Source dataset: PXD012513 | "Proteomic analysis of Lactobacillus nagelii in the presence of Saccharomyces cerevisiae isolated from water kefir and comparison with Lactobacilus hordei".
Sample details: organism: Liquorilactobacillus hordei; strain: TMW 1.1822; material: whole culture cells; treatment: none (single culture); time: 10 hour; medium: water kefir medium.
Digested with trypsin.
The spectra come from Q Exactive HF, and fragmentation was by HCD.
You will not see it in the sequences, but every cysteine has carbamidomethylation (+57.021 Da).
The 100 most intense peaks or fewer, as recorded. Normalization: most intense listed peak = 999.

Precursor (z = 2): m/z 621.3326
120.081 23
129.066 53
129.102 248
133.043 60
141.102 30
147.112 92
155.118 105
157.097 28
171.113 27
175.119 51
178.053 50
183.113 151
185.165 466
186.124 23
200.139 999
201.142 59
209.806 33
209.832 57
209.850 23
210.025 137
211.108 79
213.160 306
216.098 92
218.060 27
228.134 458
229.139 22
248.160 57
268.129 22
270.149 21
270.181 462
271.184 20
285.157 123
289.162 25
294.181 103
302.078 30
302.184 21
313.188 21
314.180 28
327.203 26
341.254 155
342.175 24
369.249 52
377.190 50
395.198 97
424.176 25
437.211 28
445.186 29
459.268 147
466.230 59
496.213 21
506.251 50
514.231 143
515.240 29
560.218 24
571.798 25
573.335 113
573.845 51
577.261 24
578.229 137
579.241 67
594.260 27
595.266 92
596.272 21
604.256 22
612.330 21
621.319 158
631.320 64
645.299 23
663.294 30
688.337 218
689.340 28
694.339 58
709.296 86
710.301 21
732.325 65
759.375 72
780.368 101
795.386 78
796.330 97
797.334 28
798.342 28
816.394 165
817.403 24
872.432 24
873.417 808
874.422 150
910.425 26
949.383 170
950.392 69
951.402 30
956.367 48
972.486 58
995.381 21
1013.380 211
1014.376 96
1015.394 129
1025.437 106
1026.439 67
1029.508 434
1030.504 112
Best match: VIGVGGAGGN[+0.9840]AVNR
Confidence: 0.98
PTMs: deamidation on N10; Elemental formula: C51H88N18O18; Calculated mass: 1240.6524 Da; Precursor error: -1.4 ppm; Intensity explained: 40%; Bond coverage: 11 of 13; Neutral mass: 1240.651 Da; Stretches of unproven order: G9-N10, A11-V12
Fragment matches: 175.119: y(1), 185.165: a(2), 213.160: b(2), 270.181: b(3), 271.184: b(3) 13C, 285.157: internal-AVN, 289.162: y(2), 327.203: internal-IGVG, 341.254: a(4), 369.249: b(4), 437.211: y(10)^2+, 459.268: y(4), 571.798: y(13)^2+, 612.330: precursor-H2O^2+, 631.320: y(6), 688.337: y(7), 689.340: y(7) 13C, 759.375: y(8), 816.394: y(9), 817.403: y(9) 13C, 873.417: y(10), 874.422: y(10) 13C, 972.486: y(11), 1029.508: y(12), 1030.504: y(12) 13C